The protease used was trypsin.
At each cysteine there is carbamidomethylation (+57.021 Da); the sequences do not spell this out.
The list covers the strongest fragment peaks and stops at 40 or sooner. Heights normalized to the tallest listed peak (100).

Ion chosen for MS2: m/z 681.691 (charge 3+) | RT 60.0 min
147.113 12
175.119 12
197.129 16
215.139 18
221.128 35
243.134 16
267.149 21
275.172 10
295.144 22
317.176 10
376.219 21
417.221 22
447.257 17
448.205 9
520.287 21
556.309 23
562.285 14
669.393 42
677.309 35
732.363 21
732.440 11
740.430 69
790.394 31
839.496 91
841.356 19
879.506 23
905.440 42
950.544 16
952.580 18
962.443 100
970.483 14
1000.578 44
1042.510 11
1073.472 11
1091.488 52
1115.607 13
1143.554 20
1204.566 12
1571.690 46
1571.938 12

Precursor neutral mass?
2042.051 Da, which is the difference m/z − 1.00728 multiplied by 3.

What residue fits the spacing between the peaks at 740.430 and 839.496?
Taking the difference yields 99.066, in agreement with valine (V), residue mass 99.068.

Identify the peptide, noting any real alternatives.
KLEGQIAVLEGDLDDATGAK
Match confidence: 0.99

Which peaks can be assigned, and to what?
y1 147.113
y3 275.172
y4 376.219
y5 447.257
y6 562.285
y7 677.309
y8 790.394
y10 962.443
y11 1091.488
y12 1204.566
b5 556.309
b6 669.393
b7 740.430
b8 839.496
b9 952.580
y11-H2O 1073.472
internal LE-CO 215.139
internal LE 243.134

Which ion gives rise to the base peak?
m/z 962.443 is due to y10, that is, the last 10 residues (GDLDDATGAK), charge 1+.